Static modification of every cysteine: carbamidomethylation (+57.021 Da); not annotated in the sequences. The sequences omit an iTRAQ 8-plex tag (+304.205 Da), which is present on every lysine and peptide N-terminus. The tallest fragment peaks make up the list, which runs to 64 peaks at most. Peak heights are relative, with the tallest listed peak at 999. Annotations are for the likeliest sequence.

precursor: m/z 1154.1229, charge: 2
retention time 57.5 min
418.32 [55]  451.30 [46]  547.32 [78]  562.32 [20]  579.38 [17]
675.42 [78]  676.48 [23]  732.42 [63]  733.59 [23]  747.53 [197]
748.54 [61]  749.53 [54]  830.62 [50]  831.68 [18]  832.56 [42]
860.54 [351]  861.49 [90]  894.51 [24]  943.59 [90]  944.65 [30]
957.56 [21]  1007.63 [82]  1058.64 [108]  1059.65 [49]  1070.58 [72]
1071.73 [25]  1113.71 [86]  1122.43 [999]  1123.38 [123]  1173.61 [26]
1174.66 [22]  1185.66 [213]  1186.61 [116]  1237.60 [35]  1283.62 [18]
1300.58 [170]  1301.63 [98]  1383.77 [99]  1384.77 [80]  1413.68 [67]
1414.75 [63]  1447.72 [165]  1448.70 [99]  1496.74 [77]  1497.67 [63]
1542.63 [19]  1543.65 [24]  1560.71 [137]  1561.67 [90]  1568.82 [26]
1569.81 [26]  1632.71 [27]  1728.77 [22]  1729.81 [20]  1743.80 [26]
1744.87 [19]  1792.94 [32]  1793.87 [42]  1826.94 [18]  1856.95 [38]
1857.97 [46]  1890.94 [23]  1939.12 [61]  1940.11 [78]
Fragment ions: y1 +K (451.30); y2 +Q (579.38); y4 +PA (747.53); y5 +M[Oxidation] (894.51); y6 +L (1007.63); y7 +D (1122.43); y8 +D (1237.60); y10 +PI (1447.72); y12 +GQ (1632.71); b1 +L (418.32); b2 +E (547.32); b3 +Q (675.42); b4 +G (732.42); b5 +Q (860.54); b6 +P (957.56); b7 +I (1070.58); b8 +D (1185.66); b9 +D (1300.58); b10 +L (1413.68); b11 +M[Oxidation] (1560.71); b13 +PA (1728.77); b14 +Q (1856.95); y2-NH3 (562.32); y13-NH3 (1743.80); b9-NH3 (1283.62); b11-H2O (1542.63); b11-NH3 (1543.65); a5 (832.56); b3 isotope (676.48); b4 isotope (733.59); y4 isotope (748.54); b5 isotope (861.49); b7 isotope (1071.73); y7 isotope (1123.38); b8 isotope (1186.61); b9 isotope (1301.63); b10 isotope (1414.75); y10 isotope (1448.70); b11 isotope (1561.67); b13 isotope (1729.81); y13-NH3 isotope (1744.87); b14 isotope (1857.97)
First choice: LEQGQPIDDLM[Oxidation]PAQK (confidence 99%)
Monoisotopic mass: 2306.2402 Da; Error: -3.9 ppm; Share of listed intensity explained: 78%; Bond coverage: 13 of 14; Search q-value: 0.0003; Neutral mass: 2306.231 Da; Order not shown by the fragments: P12-A13

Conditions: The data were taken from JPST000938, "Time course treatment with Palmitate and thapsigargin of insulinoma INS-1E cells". The sample is from Rattus rattus. The digesting enzyme was trypsin. Instrument and fragmentation method: LTQ Orbitrap Velos, CID. Low-resolution MS/MS; allow 0.5 m/z on fragment masses.